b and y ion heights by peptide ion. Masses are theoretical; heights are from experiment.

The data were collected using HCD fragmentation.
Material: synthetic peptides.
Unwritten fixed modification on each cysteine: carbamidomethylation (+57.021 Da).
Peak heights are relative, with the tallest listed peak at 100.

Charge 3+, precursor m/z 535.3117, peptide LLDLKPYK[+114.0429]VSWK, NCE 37
[147.113] 11 "y1"
[227.175] 14 "b2"
[333.192] 10 "y2"
[342.202] 9 "b3"
[420.224] 15 "y3"
[511.277] 19 "y7^2+"
[519.293] 12 "y4"
[575.324] 19 "y8^2+"
[631.866] 4 "y9^2+"
[689.380] 17 "y10^2+"
[745.922] 5 "y11^2+"
[761.430] 9 "y5"
[843.497] 1 "b7"
[924.494] 9 "y6"
[1021.547] 100 "y7"
[1149.641] 5 "y8"

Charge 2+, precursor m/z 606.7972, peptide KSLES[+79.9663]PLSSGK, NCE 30
[147.113] 43 "y1"
[204.134] 32 "y2"
[216.134] 21 "b2"
[291.166] 49 "y3"
[329.218] 10 "b3"
[378.198] 56 "y4"
[458.261] 22 "b4"
[491.282] 6 "y5"
[588.335] 100 "y6"
[755.333] 40 "y7"
[835.396] 18 "b7"
[884.376] 10 "y8"
[997.460] 51 "y9"
[1009.460] 12 "b9"
[1066.482] 22 "b10"
[1084.492] 84 "y10"

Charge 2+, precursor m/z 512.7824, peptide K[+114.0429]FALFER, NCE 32
[175.119] 12 "y1"
[304.162] 7 "y2"
[390.214] 7 "b2"
[451.230] 22 "y3"
[461.251] 9 "b3"
[564.314] 26 "y4"
[574.335] 3 "b4"
[635.351] 100 "y5"
[721.403] 1 "b5"
[782.420] 47 "y6"

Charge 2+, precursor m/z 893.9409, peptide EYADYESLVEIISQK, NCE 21
[147.113] 7 "y1"
[275.171] 8 "y2"
[293.113] 29 "b2"
[362.203] 100 "y3"
[364.150] 13 "b3"
[475.287] 45 "y4"
[479.177] 23 "b4"
[588.372] 24 "y5"
[642.241] 24 "b5"
[654.856] 3 "y11^2+"
[712.369] 3 "y12^2+"
[717.414] 69 "y6"
[747.888] 8 "y13^2+"
[771.283] 28 "b6"
[816.483] 66 "y7"
[829.420] 3 "y14^2+"
[858.315] 10 "b7"
[929.567] 30 "y8"
[971.399] 17 "b8"
[1016.599] 85 "y9"
[1070.468] 19 "b9"
[1145.641] 62 "y10"
[1199.510] 10 "b10"
[1308.705] 32 "y11"
[1312.594] 17 "b11"
[1423.731] 28 "y12"
[1425.678] 17 "b12"
[1494.769] 30 "y13"